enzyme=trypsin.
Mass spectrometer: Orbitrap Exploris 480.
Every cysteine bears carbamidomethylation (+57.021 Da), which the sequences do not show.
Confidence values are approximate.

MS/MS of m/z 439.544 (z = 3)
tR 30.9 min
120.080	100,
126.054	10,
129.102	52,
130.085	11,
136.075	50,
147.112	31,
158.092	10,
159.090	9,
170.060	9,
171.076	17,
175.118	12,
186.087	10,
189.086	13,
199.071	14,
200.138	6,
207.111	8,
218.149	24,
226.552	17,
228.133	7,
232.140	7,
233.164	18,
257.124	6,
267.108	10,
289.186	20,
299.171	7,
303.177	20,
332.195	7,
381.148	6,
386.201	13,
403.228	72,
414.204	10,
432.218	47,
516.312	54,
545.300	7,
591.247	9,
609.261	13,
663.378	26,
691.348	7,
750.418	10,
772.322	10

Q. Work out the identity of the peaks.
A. {"Y immonium": 136.075, "y1-NH3": 158.092, "y1": 175.118, "y2": 232.140, "b2": 267.108, "y3": 303.177, "b3": 381.148, "y4-H2O": 414.204, "y4": 432.218, "y5": 545.300, "b5-H2O": 591.247, "b5": 609.261, "b6": 772.322}

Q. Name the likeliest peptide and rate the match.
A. EHNIDYIEAGR
Probability: 99%
Not ruled out: none

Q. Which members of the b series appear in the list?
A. b2, b3, b5 and b6.